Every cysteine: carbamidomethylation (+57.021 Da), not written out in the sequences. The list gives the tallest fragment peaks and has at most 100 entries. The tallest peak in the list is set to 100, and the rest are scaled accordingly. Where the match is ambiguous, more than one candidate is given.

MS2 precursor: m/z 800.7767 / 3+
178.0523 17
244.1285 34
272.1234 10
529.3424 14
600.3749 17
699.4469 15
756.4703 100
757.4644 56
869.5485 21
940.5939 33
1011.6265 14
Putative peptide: LKETFEDGLDLQAALGVAVAALR
Match confidence: high
Modified residues: none | Elemental formula: C107H178N28O34 | Matched intensity: 65% | Bond coverage: 7 of 22 | Protein: Proteasome subunit alpha (prcA, A0A9R0NZH2) | Residues: 165-187 | Residues the ladder does not order: L1-Q12, V19-R23
Assigned peaks: y5 at 529.3424; y6 at 600.3749; y7 at 699.4469; y8 at 756.4703; y9 at 869.5485; y10 at 940.5939; y11 at 1011.6265

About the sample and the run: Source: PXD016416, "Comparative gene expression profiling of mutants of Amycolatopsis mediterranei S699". The sample was sourced from Amycolatopsis mediterranei S699. enzyme=trypsin. MS/MS acquired on Q Exactive.